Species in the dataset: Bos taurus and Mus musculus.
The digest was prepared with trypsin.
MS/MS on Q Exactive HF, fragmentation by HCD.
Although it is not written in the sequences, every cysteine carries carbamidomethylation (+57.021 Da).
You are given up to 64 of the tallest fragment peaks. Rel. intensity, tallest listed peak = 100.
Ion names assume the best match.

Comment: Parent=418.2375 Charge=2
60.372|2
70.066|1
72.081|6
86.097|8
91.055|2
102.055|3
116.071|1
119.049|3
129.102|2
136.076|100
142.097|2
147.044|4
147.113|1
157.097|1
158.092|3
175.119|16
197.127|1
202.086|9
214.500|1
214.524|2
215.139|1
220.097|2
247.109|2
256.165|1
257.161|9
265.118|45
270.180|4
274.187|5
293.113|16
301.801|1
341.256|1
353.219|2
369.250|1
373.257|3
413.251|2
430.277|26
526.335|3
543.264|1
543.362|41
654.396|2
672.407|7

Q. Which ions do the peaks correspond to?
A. y1+ +R at 175.119; y2+ +V at 274.187; y3+ +V at 373.257; y4+ +G at 430.277; y5+ +L at 543.362; y6+ +E at 672.407; b2+ +YE at 293.113; y1-NH3+ at 158.092; y2-NH3+ at 257.161; y4-NH3+ at 413.251; y5-NH3+ at 526.335; y6-H2O+ at 654.396; a2+ at 265.118; internal-GV-CO at 129.102; internal-GV at 157.097; internal-GVV at 256.165; internal-LGV at 270.180; internal-LGVV at 369.250; imm. V at 72.081; imm. L/I at 86.097; imm. E at 102.055; imm. Y at 136.076

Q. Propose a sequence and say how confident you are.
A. YELGVVR, very high

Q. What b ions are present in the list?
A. b2.